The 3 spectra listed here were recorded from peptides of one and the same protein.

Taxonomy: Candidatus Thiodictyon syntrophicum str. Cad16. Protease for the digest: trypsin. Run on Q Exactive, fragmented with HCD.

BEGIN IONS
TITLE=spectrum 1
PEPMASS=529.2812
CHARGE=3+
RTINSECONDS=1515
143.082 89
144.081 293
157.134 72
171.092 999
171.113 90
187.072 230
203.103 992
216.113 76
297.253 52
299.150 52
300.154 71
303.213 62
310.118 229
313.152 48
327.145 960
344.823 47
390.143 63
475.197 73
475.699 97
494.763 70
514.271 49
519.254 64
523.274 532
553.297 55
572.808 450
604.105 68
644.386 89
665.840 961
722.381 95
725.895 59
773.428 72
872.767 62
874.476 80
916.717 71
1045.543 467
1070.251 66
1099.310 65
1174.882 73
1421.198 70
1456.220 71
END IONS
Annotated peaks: b2 (143.082); IGE internal (300.154); y2 (303.213); y8^2 (494.763); y9-H2O^2 (514.271); y9^2 (523.274); y10^2 (572.808); y5 (644.386); y12^2 (665.840); y13^2 (722.381); y6 (773.428); y7 (874.476); y9 (1045.543)
Candidate peptides:
#1 AAIGEVGNTENNLRK - confident, 99%

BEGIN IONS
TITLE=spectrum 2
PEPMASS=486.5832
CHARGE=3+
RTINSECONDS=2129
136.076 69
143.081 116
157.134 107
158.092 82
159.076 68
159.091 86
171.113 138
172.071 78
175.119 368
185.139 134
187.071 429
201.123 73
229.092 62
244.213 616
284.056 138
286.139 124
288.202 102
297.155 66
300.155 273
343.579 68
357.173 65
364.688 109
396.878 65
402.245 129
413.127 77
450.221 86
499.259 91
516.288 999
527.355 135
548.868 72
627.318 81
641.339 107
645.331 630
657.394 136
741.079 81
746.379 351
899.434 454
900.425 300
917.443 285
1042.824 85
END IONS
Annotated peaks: b2 (143.081); y1-NH3 (158.092); GE-CO internal (159.076); IG internal (171.113); GN internal (172.071); y1 (175.119); GE internal (187.071); NN internal (229.092); GEV internal (286.139); y2 (288.202); IGE internal (300.155); y6-H2O^2 (364.688); y3 (402.245); y8-H2O^2 (450.221); y4-NH3 (499.259); y4 (516.288); y5-H2O (627.318); y5 (645.331); y6 (746.379); y8-H2O (899.434); y8-NH3 (900.425); y8 (917.443)
Candidate peptides:
#1 AAIGEVGNTENNLR - confident, 99%

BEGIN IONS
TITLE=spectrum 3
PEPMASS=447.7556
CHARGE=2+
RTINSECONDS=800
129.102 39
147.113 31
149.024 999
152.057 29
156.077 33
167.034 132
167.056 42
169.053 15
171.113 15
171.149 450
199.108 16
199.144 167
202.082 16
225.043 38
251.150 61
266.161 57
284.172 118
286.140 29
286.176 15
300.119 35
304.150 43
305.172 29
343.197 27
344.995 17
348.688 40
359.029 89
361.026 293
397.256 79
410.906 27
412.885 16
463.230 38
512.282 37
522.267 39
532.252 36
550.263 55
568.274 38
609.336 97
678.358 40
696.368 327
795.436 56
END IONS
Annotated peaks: y1-H2O (129.102); y1 (147.113); a2 (171.149); b2 (199.144); y2-H2O (266.161); y2 (284.172); b3 (286.176); SPD internal (300.119); y5^2 (305.172); y6^2 (348.688); y3 (397.256); PDLH internal (463.230); y4 (512.282); y5 (609.336); y6-H2O (678.358); y6 (696.368); y7 (795.436)
Candidate peptides:
#1 VVSPDLHK - confident, 99%

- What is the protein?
  Large ribosomal subunit protein uL2 (rplB, A0A2K8UDJ3).

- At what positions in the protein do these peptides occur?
  VVSPDLHK (19-26), AAIGEVGNTENNLR (190-203), AAIGEVGNTENNLRK (190-204).

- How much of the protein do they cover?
  8% of the sequence (23 out of 275 residues).